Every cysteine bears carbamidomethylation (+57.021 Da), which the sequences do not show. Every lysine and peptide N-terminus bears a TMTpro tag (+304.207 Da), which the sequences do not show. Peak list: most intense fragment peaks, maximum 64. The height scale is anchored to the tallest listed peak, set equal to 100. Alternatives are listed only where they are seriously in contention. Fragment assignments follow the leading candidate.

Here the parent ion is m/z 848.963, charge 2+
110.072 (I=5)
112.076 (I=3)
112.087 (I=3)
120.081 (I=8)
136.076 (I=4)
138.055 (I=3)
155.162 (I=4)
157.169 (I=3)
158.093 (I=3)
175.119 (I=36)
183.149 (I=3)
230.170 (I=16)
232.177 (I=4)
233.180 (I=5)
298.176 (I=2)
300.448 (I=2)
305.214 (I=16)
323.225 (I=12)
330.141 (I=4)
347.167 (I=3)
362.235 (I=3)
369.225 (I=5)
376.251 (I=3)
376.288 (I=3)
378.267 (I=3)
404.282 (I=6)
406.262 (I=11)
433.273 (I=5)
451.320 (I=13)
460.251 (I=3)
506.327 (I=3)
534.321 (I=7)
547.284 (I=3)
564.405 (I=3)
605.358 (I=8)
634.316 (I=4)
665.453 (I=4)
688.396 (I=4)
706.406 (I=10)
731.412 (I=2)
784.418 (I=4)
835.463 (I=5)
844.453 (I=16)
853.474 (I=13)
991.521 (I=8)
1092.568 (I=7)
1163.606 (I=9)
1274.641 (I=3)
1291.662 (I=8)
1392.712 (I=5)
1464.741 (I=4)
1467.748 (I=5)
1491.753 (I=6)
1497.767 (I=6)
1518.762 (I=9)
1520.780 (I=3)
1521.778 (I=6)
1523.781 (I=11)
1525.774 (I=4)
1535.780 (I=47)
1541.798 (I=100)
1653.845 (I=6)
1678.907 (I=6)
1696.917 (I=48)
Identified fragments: 175.119 (y1); 347.167 (y3); 460.251 (y4); 547.284 (y5); 634.316 (y6); 844.453 (y8); 991.521 (y9); 1092.568 (y10); 1163.606 (y11); 1291.662 (y12); 406.262 (b1); 534.321 (b2); 605.358 (b3); 706.406 (b4); 853.474 (b5); 158.093 (y1-NH3); 330.141 (y3-NH3); 1274.641 (y12-NH3); 688.396 (b4-H2O); 835.463 (b5-H2O); 378.267 (a1); 506.327 (a2); 1696.917 (precursor); 298.176 (internal-PIS); 112.087 (immonium R-NH3); 120.081 (immonium F); 305.214 (intact tag)
Sequences that fit:
* TQATFPISSLGDR 99%
Monoisotopic mass: 1695.9116 Da; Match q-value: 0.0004; Taxon: Homo sapiens

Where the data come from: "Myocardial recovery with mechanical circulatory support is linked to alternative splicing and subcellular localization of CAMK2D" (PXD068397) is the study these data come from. Sample: Homo sapiens. Heart tissue reduced/alkylated (TCEP, chloroacetamide), SP3 Lys-C/trypsin digestion, TiO2 then Fe-NTA phosphopeptide enrichment, TMTpro labelling, high-pH reversed-phase fractionation into 12 fractions, nanoLC C18 on Q Exactive HF-X, DDA top15 HCD. Digestion of the proteins employed trypsin. Acquisition was done on Q Exactive HF-X. Fragment m/z values are singly charged equivalents where a charge could be assigned, and as recorded otherwise.